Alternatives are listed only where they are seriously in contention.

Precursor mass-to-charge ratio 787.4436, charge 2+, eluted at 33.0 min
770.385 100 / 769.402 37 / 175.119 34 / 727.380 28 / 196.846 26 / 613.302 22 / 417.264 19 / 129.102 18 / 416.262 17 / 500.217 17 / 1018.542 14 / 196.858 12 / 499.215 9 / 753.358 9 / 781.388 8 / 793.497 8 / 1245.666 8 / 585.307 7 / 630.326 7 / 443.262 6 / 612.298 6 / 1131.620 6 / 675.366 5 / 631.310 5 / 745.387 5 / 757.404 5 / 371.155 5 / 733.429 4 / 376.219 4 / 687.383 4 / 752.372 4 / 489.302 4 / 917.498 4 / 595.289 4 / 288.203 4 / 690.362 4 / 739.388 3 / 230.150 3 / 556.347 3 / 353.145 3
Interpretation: VTKNITEIADLTQK (confidence 99%)
Modified residues: none
Calculated monoisotopic mass: 1572.8723 Da
Share of listed intensity explained: 23%
Cleavages seen: 8 of 13
From protein: Troponin I, cardiac muscle (TNNI3, P19429)
Position in protein: 118-131
Species: Homo sapiens
Neutral mass: 1572.873 Da
Interpreted peaks:
770.385 100 [n/a] / 769.402 37 [b7-NH3] / 175.119 34 [n/a] / 727.380 28 [n/a] / 196.846 26 [n/a] / 613.302 22 [n/a] / 417.264 19 [n/a] / 129.102 18 [y1-H2O] / 416.262 17 [n/a] / 500.217 17 [n/a] / 1018.542 14 [y9] / 196.858 12 [n/a] / 499.215 9 [n/a] / 753.358 9 [n/a] / 781.388 8 [n/a] / 793.497 8 [n/a] / 1245.666 8 [y11] / 585.307 7 [n/a] / 630.326 7 [n/a] / 443.262 6 [b4] / 612.298 6 [n/a] / 1131.620 6 [y10] / 675.366 5 [y6] / 631.310 5 [n/a] / 745.387 5 [n/a] / 757.404 5 [n/a] / 371.155 5 [n/a] / 733.429 4 [n/a] / 376.219 4 [y3] / 687.383 4 [y12^2] / 752.372 4 [n/a] / 489.302 4 [y4] / 917.498 4 [y8] / 595.289 4 [n/a] / 288.203 4 [n/a] / 690.362 4 [n/a] / 739.388 3 [n/a] / 230.150 3 [n/a] / 556.347 3 [b5] / 353.145 3 [n/a]

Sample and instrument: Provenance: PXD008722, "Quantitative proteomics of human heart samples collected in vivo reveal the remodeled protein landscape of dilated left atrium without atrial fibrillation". Species sampled: Homo sapiens. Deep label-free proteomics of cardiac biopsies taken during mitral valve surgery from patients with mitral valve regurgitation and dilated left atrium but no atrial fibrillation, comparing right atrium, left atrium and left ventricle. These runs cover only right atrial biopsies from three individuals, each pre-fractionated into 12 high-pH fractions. Experimental condition: material: right atrium biopsy; clinical group: mitral valve regurgitation; fraction: 8. Peptides were generated by digestion with trypsin. Measured on Q Exactive (HCD).